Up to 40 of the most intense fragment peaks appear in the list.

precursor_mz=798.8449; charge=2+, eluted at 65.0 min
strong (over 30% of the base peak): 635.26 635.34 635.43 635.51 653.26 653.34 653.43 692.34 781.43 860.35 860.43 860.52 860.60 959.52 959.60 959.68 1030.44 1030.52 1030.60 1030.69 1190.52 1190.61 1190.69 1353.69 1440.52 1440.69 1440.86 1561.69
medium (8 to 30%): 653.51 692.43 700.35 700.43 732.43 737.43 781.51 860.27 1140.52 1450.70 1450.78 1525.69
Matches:
1. GVSYC[Carbamidomethyl]AVC[Carbamidomethyl]DGAFYK, 0.99
Monoisotopic mass: 1595.6749 Da | Matched intensity: 27% | Residues the ladder does not order: G1-V2, D9-A11, F12-Y13
What each peak is:
700.35  y6
737.43  b7
860.43  y7
959.60  y8
1030.52  y9
1140.52  b11
1190.69  y10
1353.69  y11
1440.69  y12
1450.78  b13

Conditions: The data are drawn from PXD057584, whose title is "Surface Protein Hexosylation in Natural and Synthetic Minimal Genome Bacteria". Species in the dataset: Mycoplasmoides genitalium G37 and Mycoplasma mycoides subsp. capri str. GM12. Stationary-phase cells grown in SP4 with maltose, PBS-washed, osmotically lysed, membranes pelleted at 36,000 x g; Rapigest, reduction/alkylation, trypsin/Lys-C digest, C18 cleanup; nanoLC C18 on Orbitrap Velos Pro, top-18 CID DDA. Experimental condition: strain: JCVI-Syn3A; material: membrane-enriched cell fraction; genotype: synthetic minimal genome; medium: SP4 medium with 3 mg/mL maltose; time: stationary phase; extract: trypsin/Lys-C digest, C18 cleanup. The digest was prepared with trypsin. Tandem mass spectra were obtained on LTQ Orbitrap Velos Pro. MS2 resolution: low (0.5 m/z tolerance).